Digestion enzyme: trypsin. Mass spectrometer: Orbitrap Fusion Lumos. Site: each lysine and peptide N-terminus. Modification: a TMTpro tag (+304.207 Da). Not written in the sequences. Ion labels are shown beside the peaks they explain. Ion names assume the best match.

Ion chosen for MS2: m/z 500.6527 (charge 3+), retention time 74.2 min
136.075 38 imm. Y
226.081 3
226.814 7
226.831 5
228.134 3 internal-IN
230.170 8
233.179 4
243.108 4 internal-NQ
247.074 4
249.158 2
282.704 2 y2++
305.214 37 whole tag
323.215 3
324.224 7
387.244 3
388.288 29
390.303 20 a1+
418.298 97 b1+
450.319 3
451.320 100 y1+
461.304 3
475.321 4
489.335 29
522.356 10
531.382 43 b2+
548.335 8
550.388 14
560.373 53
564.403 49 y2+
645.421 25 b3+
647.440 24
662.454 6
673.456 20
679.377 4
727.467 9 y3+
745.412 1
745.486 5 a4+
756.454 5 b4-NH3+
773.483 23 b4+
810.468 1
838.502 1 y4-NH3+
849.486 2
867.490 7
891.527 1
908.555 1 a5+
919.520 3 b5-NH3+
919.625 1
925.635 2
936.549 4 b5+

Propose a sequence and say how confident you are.
LINQYLK, very high

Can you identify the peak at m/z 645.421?
m/z 645.421 represents b3+, namely the first 3 residues (LIN), charge 1+.

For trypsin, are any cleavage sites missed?
No missed cleavages.

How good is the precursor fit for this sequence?
That is an error of -0.4 ppm, since the calculated m/z is 500.6529.